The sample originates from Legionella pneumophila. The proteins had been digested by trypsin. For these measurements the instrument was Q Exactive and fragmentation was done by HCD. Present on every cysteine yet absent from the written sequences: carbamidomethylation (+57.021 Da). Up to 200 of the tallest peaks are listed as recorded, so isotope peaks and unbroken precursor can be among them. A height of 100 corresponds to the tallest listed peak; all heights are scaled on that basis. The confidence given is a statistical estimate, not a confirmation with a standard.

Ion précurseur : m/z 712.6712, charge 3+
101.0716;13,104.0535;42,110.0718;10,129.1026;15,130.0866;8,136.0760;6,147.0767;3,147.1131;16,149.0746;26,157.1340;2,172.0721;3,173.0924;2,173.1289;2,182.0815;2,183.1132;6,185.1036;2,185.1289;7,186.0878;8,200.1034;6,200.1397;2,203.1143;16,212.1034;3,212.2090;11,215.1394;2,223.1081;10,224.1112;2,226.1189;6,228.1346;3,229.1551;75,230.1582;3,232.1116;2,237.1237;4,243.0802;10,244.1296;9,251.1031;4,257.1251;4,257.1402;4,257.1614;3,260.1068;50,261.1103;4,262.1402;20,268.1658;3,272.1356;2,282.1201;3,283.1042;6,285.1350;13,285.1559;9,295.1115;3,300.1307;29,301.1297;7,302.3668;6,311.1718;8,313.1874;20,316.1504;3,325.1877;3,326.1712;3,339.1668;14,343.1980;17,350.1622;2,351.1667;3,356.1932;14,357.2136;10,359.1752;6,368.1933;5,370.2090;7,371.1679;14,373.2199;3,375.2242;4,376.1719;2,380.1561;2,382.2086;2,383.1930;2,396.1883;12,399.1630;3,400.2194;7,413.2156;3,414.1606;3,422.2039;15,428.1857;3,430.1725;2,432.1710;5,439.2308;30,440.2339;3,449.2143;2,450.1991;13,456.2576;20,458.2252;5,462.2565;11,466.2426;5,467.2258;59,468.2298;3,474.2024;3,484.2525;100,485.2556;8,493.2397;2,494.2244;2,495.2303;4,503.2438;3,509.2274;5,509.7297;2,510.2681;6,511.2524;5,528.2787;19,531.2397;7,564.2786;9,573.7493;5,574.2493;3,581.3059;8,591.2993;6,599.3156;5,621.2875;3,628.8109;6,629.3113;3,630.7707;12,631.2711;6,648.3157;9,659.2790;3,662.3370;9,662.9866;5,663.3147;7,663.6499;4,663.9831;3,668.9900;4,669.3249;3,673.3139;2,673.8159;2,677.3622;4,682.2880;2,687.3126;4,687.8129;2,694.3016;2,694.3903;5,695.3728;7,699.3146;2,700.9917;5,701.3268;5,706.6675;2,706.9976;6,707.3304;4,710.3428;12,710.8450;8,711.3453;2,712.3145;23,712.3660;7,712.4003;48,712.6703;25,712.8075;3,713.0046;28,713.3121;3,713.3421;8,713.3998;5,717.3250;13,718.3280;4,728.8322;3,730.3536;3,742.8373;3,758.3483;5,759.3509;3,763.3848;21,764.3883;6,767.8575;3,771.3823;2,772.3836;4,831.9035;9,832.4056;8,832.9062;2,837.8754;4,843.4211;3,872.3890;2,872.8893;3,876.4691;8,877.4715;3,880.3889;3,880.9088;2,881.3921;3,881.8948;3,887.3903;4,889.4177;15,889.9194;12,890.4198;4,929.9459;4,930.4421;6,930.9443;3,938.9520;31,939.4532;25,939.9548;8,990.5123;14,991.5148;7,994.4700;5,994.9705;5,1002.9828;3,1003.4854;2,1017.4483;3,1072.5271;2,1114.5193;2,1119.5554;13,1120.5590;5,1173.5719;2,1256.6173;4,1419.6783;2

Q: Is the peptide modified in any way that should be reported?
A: No reportable modification.

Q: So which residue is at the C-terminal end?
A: Residue: lysine (K).

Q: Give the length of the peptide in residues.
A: A total of 18 residues.

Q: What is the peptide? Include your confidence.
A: MQVDKDYHENLTAESIDK
Posterior probability: 99%
Could also be: none

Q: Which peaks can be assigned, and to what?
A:
- immonium Q, 101.07
- immonium M, 104.05
- immonium H, 110.07
- y1-18, 129.10
- y1-17, 130.09
- immonium Y, 136.08
- y1, 147.11
- a2, 232.11
- b2-17, 243.08
- y2-18, 244.13
- b2, 260.11
- b2 isotope, 261.11
- y2, 262.14
- internal-SID, 316.15
- internal-VDK, 343.20
- b6-18^2+, 350.16
- y3-18, 357.21
- b3, 359.18
- y3, 375.22
- internal-NLTA, 400.22
- internal-YHE, 430.17
- internal-VDKD, 458.23
- y4, 462.26
- b4, 474.20
- b8^2+, 509.23
- b8^2+ isotope, 509.73
- b9^2+, 573.75
- b9^2+ isotope, 574.25
- y5, 591.30
- y11^2+, 628.81
- y11^2+ isotope, 629.31
- b10^2+, 630.77
- b10^2+ isotope, 631.27
- y6, 662.34
- y17^3+, 668.99
- y17^3+ isotope, 669.32
- b11^2+, 687.31
- b11^2+ isotope, 687.81
- b6-18, 699.31
- precursor-18^3+, 706.67
- precursor-17^3+, 707.00
- precursor-17^3+ isotope, 707.33
- y12^2+, 710.34
- y12^2+ isotope, 710.85
- y12^2+ 2nd isotope, 711.35
- precursor^3+, 712.67
- precursor^3+ isotope, 713.00
- precursor^3+ 2nd isotope, 713.34
- b6, 717.33
- b6 isotope, 718.33
- b12-18^2+, 728.83
- y7, 763.38
- y7 isotope, 764.39
- y13^2+, 767.86
- y14^2+, 831.90
- y14^2+ isotope, 832.41
- y14^2+ 2nd isotope, 832.91
- b14^2+, 837.88
- b15-18^2+, 872.39
- b15-18^2+ isotope, 872.89
- y8, 876.47
- y8 isotope, 877.47
- b7, 880.39
- y15-17^2+, 880.91
- b15^2+, 881.39
- b15^2+ isotope, 881.89
- y15^2+, 889.42
- y15^2+ isotope, 889.92
- y15^2+ 2nd isotope, 890.42
- y16-18^2+, 929.95
- y16-17^2+, 930.44
- y16-17^2+ isotope, 930.94
- y16^2+, 938.95
- y16^2+ isotope, 939.45
- y16^2+ 2nd isotope, 939.95
- y9, 990.51
- y9 isotope, 991.51
- y17-17^2+, 994.47
- y17-17^2+ isotope, 994.97
- y17^2+, 1002.98
- y17^2+ isotope, 1003.49
- b8, 1017.45
- y10, 1119.56
- y10 isotope, 1120.56
- y11, 1256.62
- y12, 1419.68